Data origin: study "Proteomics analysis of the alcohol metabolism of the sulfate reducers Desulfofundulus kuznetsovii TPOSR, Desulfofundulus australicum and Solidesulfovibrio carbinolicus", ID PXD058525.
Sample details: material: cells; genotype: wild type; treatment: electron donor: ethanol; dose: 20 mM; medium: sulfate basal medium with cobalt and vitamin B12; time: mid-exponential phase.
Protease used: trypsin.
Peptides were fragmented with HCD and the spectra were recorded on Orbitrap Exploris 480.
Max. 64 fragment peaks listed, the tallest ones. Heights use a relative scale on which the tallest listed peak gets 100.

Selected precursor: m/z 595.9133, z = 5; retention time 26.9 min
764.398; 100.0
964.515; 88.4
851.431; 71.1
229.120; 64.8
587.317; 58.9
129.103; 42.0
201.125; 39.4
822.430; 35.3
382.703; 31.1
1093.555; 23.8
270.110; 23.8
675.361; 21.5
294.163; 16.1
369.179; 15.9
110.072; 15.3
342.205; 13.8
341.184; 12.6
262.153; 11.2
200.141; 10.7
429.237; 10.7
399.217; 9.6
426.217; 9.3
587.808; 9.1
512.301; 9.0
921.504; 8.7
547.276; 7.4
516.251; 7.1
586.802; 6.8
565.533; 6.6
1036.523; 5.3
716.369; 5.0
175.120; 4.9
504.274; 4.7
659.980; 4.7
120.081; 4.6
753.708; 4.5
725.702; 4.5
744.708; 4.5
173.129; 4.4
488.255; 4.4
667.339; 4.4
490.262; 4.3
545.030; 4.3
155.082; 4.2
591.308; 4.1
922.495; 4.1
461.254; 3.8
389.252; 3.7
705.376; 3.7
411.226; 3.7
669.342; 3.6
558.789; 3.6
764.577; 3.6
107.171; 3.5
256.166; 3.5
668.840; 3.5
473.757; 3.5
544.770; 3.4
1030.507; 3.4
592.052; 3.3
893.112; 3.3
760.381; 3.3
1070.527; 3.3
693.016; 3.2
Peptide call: AKVTEGIHPETVFMVHGFGHTLPVESR, 90%
Modifications: none | Calculated mass: 2974.5123 Da | Precursor neutral mass: 2974.530 Da | Residues the ladder does not order: A1-K2, T4-H8, P9-F13, M14-V15, H16-H20, T21-L22, V24-E25
Assigned peaks: imm H (110.072), imm F (120.081), y1 (175.120), b2 (200.141), y2 (262.153), y5++ (294.163), y4 (490.262), y5 (587.317), y11-H2O++ (591.308), y12++ (668.840), y12++ isotope (669.342), b13++ (705.376), b20+++ (725.702), y24+++ (893.112), y19++ (1070.527)
Another precursor seems to contribute: QM[Oxidation]SLLLRRPPGREAYPGDVFYLHSR [z=5] - y5 (675.361), y6 (822.430), y7 (921.504), y8 (1036.523)